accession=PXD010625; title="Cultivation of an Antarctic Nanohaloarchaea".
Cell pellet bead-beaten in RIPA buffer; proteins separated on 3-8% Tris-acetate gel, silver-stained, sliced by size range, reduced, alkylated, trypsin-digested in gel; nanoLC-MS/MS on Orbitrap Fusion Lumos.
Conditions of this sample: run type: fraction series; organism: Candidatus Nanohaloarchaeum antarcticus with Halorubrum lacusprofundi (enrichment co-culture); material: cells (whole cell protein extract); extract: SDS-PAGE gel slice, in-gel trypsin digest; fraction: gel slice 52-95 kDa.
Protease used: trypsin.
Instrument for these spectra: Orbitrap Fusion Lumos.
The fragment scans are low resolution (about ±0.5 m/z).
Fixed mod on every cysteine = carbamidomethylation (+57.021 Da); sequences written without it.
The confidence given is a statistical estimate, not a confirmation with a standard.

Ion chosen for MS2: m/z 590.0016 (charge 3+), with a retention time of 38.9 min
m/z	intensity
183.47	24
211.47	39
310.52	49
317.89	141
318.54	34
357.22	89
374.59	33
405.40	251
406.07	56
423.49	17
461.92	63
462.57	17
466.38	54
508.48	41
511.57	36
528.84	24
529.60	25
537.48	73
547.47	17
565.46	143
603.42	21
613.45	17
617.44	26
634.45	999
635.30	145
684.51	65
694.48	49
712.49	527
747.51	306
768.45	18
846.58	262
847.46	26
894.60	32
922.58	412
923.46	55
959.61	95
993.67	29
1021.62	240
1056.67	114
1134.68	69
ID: HASLVGFPLVLPAYAGR, probability 99%
PTMs: none
Monoisotopic mass: 1766.9832 Da
Intensity explained: 88%
Backbone bonds with an ion: 8 of 16
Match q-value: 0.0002
Neutral mass: 1766.983 Da
Residues the ladder does not order: H1-V5, P12-A13, Y14-R17
Peak assignments:
183.47	24	unknown
211.47	39	unknown
310.52	49	unknown
317.89	141	y6(2+)
318.54	34	unknown
357.22	89	unknown
374.59	33	unknown
405.40	251	b8(2+)
406.07	56	unknown
423.49	17	unknown
461.92	63	b9(2+)
462.57	17	unknown
466.38	54	y4
508.48	41	b5
511.57	36	b10(2+)
528.84	24	y10(2+)
529.60	25	unknown
537.48	73	unknown
547.47	17	unknown
565.46	143	b6
603.42	21	unknown
613.45	17	unknown
617.44	26	y6-17
634.45	999	y6
635.30	145	y6 isotope
684.51	65	a7
694.48	49	b7-18
712.49	527	b7
747.51	306	y7
768.45	18	unknown
846.58	262	y8
847.46	26	y8 isotope
894.60	32	unknown
922.58	412	b9
923.46	55	b9 isotope
959.61	95	y9
993.67	29	unknown
1021.62	240	b10
1056.67	114	y10
1134.68	69	b11